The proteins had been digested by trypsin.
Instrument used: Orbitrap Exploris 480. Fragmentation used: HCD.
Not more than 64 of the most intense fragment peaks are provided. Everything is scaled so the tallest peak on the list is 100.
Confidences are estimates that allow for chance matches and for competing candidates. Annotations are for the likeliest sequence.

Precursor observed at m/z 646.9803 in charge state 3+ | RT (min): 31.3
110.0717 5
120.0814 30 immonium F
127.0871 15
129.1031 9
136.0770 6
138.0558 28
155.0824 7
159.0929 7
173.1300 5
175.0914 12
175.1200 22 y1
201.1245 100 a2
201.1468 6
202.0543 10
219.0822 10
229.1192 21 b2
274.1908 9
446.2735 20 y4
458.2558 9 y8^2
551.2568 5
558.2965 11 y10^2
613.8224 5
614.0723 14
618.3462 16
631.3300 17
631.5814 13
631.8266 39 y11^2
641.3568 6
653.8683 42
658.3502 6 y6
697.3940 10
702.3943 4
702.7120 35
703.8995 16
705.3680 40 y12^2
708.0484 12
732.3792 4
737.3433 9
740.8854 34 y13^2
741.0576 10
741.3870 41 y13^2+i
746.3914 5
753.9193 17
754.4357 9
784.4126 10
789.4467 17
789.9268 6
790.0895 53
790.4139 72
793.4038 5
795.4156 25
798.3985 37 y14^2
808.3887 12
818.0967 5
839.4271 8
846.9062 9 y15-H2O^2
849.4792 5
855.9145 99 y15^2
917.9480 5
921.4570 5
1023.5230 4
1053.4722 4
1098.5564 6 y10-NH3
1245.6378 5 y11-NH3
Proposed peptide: DIDDAFFAETRPDGTIR [0.99]
Modifications: none; Monoisotopic mass: 1937.9119 Da; Intensity explained: 46%; Protein match: Ribonuclease II (C3Y92_18770, A0A4P6HUK2); Residues: 303-319; Neutral mass: 1937.919 Da; Stretches of unproven order: D1-I2, A8-E9, T10-R11, P12-D13, G14-I16